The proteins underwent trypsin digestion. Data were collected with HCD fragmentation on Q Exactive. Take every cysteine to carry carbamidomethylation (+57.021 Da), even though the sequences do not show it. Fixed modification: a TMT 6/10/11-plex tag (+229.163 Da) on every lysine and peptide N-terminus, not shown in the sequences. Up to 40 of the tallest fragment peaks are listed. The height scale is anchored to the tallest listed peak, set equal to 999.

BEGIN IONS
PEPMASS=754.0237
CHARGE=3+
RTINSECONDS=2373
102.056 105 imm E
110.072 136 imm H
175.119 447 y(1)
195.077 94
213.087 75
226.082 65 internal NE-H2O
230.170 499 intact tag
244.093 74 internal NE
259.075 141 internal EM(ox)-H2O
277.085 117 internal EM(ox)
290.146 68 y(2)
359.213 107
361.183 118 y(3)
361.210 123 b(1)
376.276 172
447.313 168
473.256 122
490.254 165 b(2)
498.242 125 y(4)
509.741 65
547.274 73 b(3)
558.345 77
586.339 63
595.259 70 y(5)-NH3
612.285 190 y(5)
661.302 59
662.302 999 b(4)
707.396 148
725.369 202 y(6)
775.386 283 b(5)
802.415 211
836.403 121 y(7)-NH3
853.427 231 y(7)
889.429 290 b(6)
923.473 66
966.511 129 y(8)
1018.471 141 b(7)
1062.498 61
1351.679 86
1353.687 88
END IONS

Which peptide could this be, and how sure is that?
{"MEGDLNEM(ox)EIQLNHAN(deam)R": "high"}

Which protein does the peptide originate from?
Myosin-4 (Myh4, Q5SX39), residues 1622 to 1638; number of other genes with the same peptide: 1.

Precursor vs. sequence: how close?
The m/z should be 754.0227 in theory, so the error is +1.3 ppm.